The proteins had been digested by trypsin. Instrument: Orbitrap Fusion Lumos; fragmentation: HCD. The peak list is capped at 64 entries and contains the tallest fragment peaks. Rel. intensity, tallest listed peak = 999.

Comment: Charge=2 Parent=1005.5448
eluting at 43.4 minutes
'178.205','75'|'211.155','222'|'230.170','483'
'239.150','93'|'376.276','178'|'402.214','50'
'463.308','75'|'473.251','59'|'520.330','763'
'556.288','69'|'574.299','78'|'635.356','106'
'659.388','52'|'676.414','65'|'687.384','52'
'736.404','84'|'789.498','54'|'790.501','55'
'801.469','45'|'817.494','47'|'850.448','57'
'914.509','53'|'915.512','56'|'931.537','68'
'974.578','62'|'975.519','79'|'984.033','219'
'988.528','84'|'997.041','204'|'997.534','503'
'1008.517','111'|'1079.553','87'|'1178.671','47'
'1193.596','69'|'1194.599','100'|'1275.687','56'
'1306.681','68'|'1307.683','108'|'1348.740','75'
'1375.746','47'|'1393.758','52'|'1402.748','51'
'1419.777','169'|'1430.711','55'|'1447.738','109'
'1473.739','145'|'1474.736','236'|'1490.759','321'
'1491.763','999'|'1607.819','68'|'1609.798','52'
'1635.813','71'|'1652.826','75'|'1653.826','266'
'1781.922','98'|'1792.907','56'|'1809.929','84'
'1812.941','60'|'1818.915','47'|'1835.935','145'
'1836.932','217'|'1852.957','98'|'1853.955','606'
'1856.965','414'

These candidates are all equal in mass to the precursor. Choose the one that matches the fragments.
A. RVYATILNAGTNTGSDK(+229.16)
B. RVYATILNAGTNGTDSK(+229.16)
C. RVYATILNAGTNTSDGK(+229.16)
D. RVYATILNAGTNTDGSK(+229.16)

RVYATILNAGTNTDGSK(+229.16), labeled D. Ion types: b and y; matched: 13 for A, 12 for B, 13 for C and 15 for D.

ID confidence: high, 99%
Assignments: tag ion = 230.17 | b2-NH3 = 239.15 | y1 = 376.28 | b3-NH3 = 402.21 | y2 = 463.31 | b4-NH3 = 473.25 | y3 = 520.33 | b5-NH3 = 574.30 | y4 = 635.36 | b6-NH3 = 687.38 | y5 = 736.40 | a7 = 789.50 | a7 isotope = 790.50 | b7 = 817.49 | y6 = 850.45 | b8-NH3 = 914.51 | b8-NH3 isotope = 915.51 | b8 = 931.54 | prec-NH3++ = 997.04 | y8 = 1008.52 | y9 = 1079.55 | y10 = 1193.60 | y10 isotope = 1194.60 | y11 = 1306.68 | y11 isotope = 1307.68 | b13 = 1375.75 | y12-NH3 = 1402.75 | y12 = 1419.78 | b14-NH3 = 1473.74 | b14-NH3 isotope = 1474.74 | b14 = 1490.76